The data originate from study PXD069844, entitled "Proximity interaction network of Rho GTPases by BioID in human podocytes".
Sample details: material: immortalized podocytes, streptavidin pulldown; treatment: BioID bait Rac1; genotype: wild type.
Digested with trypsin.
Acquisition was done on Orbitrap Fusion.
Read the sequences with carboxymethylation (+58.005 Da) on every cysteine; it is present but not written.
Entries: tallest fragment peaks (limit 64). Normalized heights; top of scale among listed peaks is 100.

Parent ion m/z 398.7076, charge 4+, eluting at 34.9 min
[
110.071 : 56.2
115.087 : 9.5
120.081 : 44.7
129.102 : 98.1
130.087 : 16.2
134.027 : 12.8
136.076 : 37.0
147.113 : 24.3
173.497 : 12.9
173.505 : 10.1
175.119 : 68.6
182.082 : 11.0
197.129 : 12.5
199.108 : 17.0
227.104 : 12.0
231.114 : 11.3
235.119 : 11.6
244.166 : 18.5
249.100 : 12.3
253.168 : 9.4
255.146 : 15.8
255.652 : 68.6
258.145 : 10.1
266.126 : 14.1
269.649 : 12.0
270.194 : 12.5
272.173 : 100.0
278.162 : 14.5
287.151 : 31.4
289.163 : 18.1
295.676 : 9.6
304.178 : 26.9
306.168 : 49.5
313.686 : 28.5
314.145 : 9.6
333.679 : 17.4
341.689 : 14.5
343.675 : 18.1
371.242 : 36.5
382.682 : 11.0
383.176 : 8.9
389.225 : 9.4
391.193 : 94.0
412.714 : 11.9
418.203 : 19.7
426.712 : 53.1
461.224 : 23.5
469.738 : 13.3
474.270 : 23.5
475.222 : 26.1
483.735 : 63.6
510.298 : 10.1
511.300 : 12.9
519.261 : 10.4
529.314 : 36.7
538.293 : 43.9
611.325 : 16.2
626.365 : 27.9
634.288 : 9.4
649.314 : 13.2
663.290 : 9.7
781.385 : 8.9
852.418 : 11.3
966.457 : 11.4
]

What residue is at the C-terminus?
It is arginine (R).

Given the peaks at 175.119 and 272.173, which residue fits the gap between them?
The interval measures 97.054 and matches proline (P), residue mass 97.053.

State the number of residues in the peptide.
Residue count: 13.

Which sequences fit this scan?
  FRPHQDANPEKPR (confident, 99%)

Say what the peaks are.
175.12 -> y1 | 272.17 -> y2 | 529.31 -> y4 | 626.37 -> y5 | 313.69 -> y5^2+ | 304.18 -> b2 | 538.29 -> b4 | 269.65 -> b4^2+ | 333.68 -> b5^2+ | 781.39 -> b6 | 391.19 -> b6^2+ | 852.42 -> b7 | 426.71 -> b7^2+ | 966.46 -> b8 | 483.74 -> b8^2+ | 255.15 -> y2-NH3 | 511.30 -> y4-H2O | 519.26 -> y9-NH3^2+ | 287.15 -> b2-NH3 | 382.68 -> b6-NH3^2+ | 418.20 -> b7-NH3^2+ | 475.22 -> b8-NH3^2+ | 510.30 -> a4 | 199.11 -> internal-PE-CO | 227.10 -> internal-PE | 235.12 -> internal-PH | 258.15 -> internal-EK | 266.13 -> internal-HQ | 663.29 -> internal-PHQDAN | 110.07 -> immonium H | 120.08 -> immonium F

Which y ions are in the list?
y1, y2, y4 and y5.

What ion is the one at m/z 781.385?
mz=781.385; ion=b6; description=the first 6 residues (FRPHQD), charge 1+